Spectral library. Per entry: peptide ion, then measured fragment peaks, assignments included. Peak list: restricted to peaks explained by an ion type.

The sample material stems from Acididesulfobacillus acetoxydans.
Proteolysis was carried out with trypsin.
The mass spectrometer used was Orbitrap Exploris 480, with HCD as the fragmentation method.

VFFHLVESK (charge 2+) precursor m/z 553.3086
110.0719 | 269 [Imm-H],
120.0815 | 496 [Imm-F],
129.1030 | 472 [y1-H2O],
130.0868 | 224 [y1-NH3],
147.1136 | 417 [y1],
219.1509 | 418 [a2],
234.1469 | 301 [y2],
247.1451 | 228 [b2],
356.7048 | 169 [y6²⁺],
430.2397 | 227 [y7²⁺],
462.2574 | 166 [y4],
503.7724 | 205 [y8²⁺],
575.3509 | 253 [y5],
644.3631 | 182 [b5],
712.4062 | 350 [y6],
859.4708 | 379 [y7],
959.4853 | 999 [b8]
Certainty: almost certain, 99%

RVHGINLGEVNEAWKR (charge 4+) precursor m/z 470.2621
102.0561 | 621 [Imm-E],
110.0719 | 524 [Imm-H],
120.0817 | 999 [b2-NH3²⁺],
159.0929 | 422 [Imm-W],
175.1209 | 390 [y1],
303.2154 | 468 [y2],
339.1977 | 945 [b6²⁺],
424.2522 | 498 [b8²⁺],
450.2556 | 906 [b4],
488.7733 | 531 [b9²⁺],
544.7794 | 706 [y9²⁺],
560.3345 | 472 [y4],
677.3842 | 466 [b6],
803.4220 | 661 [y6]
Certainty: almost certain, 99%